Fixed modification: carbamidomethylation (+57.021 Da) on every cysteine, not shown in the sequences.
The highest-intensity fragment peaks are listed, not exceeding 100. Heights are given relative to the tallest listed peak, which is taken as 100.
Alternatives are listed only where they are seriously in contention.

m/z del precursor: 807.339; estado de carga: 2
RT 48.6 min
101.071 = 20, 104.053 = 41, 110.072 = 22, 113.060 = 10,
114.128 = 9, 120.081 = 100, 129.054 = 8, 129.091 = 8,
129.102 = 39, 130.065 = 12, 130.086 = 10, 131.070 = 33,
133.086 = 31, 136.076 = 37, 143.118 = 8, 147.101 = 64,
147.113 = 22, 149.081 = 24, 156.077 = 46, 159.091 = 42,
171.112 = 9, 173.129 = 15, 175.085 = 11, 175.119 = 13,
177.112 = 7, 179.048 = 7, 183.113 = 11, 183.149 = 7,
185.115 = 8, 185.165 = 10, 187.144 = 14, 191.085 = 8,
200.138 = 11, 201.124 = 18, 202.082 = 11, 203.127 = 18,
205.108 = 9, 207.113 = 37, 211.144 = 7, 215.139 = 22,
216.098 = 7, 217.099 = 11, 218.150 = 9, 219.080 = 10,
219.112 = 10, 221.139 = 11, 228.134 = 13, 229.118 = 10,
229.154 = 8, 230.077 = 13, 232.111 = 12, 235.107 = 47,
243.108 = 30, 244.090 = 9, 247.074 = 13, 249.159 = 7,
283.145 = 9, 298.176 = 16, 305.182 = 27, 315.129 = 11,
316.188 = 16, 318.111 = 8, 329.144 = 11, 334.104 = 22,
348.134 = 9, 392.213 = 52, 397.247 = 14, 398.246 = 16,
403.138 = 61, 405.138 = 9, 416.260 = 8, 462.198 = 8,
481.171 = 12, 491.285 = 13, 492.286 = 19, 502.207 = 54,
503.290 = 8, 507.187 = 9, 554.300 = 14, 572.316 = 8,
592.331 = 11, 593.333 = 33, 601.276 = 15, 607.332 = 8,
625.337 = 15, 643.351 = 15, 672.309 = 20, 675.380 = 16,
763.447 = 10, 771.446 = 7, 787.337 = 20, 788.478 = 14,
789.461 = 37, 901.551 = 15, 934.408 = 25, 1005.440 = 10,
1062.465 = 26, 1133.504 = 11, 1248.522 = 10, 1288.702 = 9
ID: FSMDAGAFDAVVCSH
Conf.: very high, 99%
Other candidates: none in contention
Modifications: only the fixed ones | Calculated mass: 1612.6650 Da | Matched intensity: 36% | Backbone bonds with an ion: 13 of 14 | Precursor neutral mass: 1612.663 Da | Termini: one end was not made by the enzyme | Residues the ladder does not order: F1-S2
Peak assignments: 156.077: y1; 243.108: y2; 403.138: y3; 502.207: y4; 601.276: y5; 672.309: y6; 787.337: y7; 934.408: y8; 1005.440: y9; 1062.465: y10; 1133.504: y11; 1248.522: y12; 235.107: b2; 481.171: b4; 217.099: b2-H2O; 348.134: b3-H2O; 207.113: a2; 244.090: internal DAG; 315.129: internal DAGA; 318.111: internal MDA; 334.104: internal SMD; 104.053: M immonium; 110.072: H immonium; 120.081: F immonium

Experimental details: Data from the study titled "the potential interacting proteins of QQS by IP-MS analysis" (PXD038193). The biological source of the sample is Arabidopsis thaliana. Experimental condition: material: anthers; time: flower stage 12-15; genotype: wild type; extract: anti-FLAG immunoprecipitation. The protease used was trypsin. Acquisition: HCD on LTQ.